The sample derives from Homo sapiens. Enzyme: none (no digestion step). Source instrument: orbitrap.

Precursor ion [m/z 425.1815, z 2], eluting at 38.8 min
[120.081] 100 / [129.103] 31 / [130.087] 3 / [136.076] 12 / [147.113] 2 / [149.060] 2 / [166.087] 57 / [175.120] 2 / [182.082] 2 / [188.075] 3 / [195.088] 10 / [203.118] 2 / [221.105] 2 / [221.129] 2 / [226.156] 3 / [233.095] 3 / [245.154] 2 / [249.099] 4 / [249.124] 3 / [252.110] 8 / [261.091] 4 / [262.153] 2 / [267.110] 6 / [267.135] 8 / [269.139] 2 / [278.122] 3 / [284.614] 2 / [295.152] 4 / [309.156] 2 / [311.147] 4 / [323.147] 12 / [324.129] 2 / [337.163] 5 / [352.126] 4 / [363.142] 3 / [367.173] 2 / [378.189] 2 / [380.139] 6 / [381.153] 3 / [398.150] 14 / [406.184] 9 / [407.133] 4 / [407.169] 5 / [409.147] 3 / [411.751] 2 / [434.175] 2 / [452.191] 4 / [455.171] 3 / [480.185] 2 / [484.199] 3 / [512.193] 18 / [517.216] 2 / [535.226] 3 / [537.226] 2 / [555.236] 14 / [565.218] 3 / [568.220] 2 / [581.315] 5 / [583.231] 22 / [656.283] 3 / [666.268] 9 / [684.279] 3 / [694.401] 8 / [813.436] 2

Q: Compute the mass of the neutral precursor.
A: 848.348 Da, obtained as 2 × (m/z − 1.00728).

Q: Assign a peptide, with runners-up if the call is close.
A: MEHGGATF - firm, 99%

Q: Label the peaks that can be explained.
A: immonium F (120.08); y1 (166.09); int(HG) (195.09); a2 (233.10); int(EH-H2O) (249.10); y2-H2O (249.12); int(HGG) (252.11); b2 (261.09); int(EH) (267.11); y2 (267.14); int(HGGA) (323.15); int(EHG) (324.13); b3-H2O (380.14); int(EHGG) (381.15); b3 (398.15); b4 (455.17); a5 (484.20); b5 (512.19); a6 (555.24); b6-H2O (565.22); b6 (583.23); a7 (656.28); b7-H2O (666.27); b7 (684.28)

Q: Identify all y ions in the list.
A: y1 and y2.

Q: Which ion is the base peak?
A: m/z 120.081, ion immonium F, the immonium ion of phenylalanine.

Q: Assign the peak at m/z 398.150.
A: It is b3 at m/z 398.150: the first 3 residues (MEH), charge 1+.

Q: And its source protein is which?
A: Extracellular sulfatase Sulf-1 (SULF1, Q8IWU6), residues 70 to 77.